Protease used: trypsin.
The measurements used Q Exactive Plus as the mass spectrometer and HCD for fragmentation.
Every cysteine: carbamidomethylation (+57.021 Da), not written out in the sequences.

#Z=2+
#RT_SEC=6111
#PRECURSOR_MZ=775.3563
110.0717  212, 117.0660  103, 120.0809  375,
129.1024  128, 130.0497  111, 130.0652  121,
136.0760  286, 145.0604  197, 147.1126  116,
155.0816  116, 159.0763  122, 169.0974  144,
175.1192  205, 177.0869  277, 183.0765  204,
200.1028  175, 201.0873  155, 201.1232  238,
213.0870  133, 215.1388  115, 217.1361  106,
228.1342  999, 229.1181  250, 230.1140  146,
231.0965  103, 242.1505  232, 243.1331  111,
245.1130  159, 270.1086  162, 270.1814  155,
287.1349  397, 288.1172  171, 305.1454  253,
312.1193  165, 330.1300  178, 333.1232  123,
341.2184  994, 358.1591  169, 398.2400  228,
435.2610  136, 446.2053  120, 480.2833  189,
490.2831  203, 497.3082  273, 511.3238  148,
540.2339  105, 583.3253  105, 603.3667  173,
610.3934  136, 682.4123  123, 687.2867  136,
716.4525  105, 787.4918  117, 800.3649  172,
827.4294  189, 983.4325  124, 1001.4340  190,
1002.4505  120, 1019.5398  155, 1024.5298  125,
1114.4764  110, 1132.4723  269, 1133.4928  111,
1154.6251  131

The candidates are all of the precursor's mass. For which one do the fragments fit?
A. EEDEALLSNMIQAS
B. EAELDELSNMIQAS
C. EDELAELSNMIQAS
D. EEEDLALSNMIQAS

B - EAELDELSNMIQAS. Number of matched b and y ions: 6 for A, 8 for B, 6 for C and 6 for D.

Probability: 0.99
Peak identities:
y2 177.0869
y3 305.1454
b2 201.0873
b3 330.1300
b6 687.2867
b7 800.3649
b9 1001.4340
b10 1132.4723
y2-H2O 159.0763
y3-H2O 287.1349
y3-NH3 288.1172
b2-H2O 183.0765
b3-H2O 312.1193
b5-H2O 540.2339
b9-H2O 983.4325
b10-H2O 1114.4764
internal SNM 333.1232
internal ELD 358.1591
internal LSNM 446.2053